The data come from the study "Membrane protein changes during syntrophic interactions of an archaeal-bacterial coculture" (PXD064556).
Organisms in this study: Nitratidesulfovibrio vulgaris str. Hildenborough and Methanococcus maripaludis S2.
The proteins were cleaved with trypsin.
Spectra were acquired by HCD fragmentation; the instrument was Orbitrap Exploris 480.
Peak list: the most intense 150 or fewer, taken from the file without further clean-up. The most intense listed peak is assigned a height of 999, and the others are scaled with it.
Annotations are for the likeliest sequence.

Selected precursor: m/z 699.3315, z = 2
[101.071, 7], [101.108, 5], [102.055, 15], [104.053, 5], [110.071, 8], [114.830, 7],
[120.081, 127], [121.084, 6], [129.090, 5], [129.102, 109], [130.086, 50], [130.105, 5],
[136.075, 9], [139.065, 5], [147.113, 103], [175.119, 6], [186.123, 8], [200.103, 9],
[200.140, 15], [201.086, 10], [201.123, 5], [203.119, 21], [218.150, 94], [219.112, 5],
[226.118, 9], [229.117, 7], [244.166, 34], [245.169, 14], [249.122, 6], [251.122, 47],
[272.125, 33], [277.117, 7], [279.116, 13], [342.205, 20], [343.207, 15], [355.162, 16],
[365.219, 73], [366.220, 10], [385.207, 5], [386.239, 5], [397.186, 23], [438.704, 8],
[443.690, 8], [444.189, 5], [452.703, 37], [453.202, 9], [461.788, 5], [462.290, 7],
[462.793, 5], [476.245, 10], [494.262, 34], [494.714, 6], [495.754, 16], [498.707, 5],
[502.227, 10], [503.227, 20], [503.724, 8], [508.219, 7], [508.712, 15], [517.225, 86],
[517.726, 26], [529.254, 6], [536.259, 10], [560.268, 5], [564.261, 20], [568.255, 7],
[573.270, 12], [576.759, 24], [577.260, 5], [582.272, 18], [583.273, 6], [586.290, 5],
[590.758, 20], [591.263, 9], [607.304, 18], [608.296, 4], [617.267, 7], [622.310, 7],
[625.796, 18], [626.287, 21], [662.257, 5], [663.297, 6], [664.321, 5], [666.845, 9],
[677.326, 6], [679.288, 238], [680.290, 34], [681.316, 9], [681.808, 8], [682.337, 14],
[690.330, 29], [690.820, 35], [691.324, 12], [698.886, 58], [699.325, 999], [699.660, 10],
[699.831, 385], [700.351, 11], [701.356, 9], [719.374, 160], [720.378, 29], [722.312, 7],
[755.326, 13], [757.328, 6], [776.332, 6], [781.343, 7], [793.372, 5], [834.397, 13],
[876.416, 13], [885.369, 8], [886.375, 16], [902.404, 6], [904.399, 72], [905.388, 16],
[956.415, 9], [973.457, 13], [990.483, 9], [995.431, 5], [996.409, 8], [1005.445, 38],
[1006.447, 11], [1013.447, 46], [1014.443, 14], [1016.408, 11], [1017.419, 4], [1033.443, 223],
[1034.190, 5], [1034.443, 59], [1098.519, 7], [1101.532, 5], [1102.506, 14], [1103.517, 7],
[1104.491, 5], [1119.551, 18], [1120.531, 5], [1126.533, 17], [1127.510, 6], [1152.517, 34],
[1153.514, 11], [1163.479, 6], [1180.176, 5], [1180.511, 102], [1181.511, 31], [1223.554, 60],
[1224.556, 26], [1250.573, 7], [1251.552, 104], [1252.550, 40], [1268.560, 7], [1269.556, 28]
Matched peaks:
147.113 → y1+ +K
218.150 → y2+ +A
365.219 → y3+ +F
494.262 → y4+ +E
719.374 → y6+ +PQ
834.397 → y7+ +D
495.754 → y8++ +R
1119.551 → y9+ +E
625.796 → y10++ +M
279.116 → b2+ +FM
564.261 → b4+ +ER
679.288 → b5+ +D
904.399 → b7+ +PQ
452.703 → b7++
1033.443 → b8+ +E
517.225 → b8++
1180.511 → b9+ +F
590.758 → b9++
1251.552 → b10+ +A
129.102 → y1-H2O+
130.086 → y1-NH3+
200.140 → y2-H2O+
201.123 → y2-NH3+
1101.532 → y9-H2O+
662.257 → b5-NH3+
1016.408 → b8-NH3+
508.219 → b8-H2O++
508.712 → b8-NH3++
1163.479 → b9-NH3+
617.267 → b10-H2O++
251.122 → a2+
1005.445 → a8+
1152.517 → a9+
1223.554 → a10+
690.330 → parent-H2O++
690.820 → parent-NH3++
219.112 → int FA
226.118 → int PQ
249.122 → int EF-CO
277.117 → int EF
355.162 → int PQE
502.227 → int PQEF
573.270 → int PQEFA
101.071 → imm(Q)
101.108 → imm(K)
102.055 → imm(E)
104.053 → imm(M)
120.081 → imm(F)
121.084 → imm(F) isotope
130.105 → y1-H2O+ isotope
366.220 → y3+ isotope
453.202 → b7++ isotope
517.726 → b8++ isotope
591.263 → b9++ isotope
680.290 → b5+ isotope
691.324 → parent-NH3++ isotope
720.378 → y6+ isotope
1006.447 → a8+ isotope
1017.419 → b8-NH3+ isotope
1034.443 → b8+ isotope
1153.514 → a9+ isotope
1181.511 → b9+ isotope
1224.556 → a10+ isotope
1252.550 → b10+ isotope
Likeliest peptide: FMERDPQEFAK
Conf.: 99%
Other contenders: nothing close
Modifications: none | Molecular formula: C62H92N16O19S | Theoretical neutral mass: 1396.6445 Da | Matched intensity: 52% | Bonds covered: 9 of 10 | Protein match: Translation initiation factor 2 subunit beta (eif2b, Q6M0H3) | Residues: 53-63 | Neutral mass: 1396.648 Da